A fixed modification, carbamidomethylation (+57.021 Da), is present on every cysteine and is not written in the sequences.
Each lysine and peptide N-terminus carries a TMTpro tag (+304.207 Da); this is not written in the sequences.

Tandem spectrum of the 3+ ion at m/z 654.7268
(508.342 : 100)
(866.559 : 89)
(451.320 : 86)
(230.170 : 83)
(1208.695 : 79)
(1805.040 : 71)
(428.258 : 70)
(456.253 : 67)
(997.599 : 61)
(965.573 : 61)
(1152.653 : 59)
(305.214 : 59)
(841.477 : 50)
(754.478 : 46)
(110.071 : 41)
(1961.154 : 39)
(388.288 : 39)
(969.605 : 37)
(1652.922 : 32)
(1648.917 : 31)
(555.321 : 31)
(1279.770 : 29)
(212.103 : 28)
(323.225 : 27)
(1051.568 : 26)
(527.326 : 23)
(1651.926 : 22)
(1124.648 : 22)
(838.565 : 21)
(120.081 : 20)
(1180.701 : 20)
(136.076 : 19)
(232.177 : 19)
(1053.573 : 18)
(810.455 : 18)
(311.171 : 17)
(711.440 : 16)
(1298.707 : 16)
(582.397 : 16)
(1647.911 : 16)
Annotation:
imm. F	120.081
whole tag	305.214
internal-PNV	311.171
y1	451.320
y2	508.342
y4	754.478
a2	838.565
b2	866.559
y6	965.573
a3	969.605
b3	997.599
a5	1180.701
b5	1208.695
Possible identities:
- KEMPNVFGK	99%
PTMs: only the fixed ones | Chemical formula: C71[13C]21H151N15[15N]6O22S | Monoisotopic mass: 1961.1590 Da | Error: -0.2 ppm | Source protein: EH domain-containing protein 1 (Ehd1, Q9WVK4) | Protein positions: 316-324 | Precursor neutral mass: 1961.159 Da

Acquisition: Sample origin: Mus musculus. Experimental condition: material: chondrocytes; extract: total protein (unenriched); fraction: 08. Digest: trypsin. Recorded on Orbitrap Fusion Lumos.